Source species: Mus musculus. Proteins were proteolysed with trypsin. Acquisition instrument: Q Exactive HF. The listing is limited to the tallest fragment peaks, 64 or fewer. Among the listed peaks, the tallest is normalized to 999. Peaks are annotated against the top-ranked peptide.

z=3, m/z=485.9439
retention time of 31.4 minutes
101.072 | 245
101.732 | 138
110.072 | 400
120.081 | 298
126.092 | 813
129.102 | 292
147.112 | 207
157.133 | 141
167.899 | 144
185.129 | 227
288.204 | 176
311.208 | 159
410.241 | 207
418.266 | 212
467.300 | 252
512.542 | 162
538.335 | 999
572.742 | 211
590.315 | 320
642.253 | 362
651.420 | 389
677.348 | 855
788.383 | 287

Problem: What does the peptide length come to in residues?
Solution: Number of residues: 14.

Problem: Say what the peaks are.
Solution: y1 147.11 | y3 418.27 | y5 590.32 | y6 677.35 | b5 467.30 | b6 538.34 | b7 651.42 | y1-H2O 129.10 | y7-NH3 788.38 | internal AL-CO 157.13 | internal AL 185.13 | imm(Q) 101.07 | imm(K(ac)-NH3) 126.09

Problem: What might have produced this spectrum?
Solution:
1. KGPALAIQSGDK[+42.0106]TK 98%

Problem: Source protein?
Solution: RNA-binding protein 14 (Rbm14, Q8C2Q3), residues 153 to 166; the same sequence is also encoded elsewhere (other genes: 1).

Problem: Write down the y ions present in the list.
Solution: y1, y3, y5 and y6.

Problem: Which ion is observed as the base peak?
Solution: The ion at m/z 538.335 is b6, corresponding to the first 6 residues (KGPALA), charge 1+.

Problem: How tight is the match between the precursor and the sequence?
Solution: With a calculated m/z of 485.9437, the error comes to +0.4 ppm.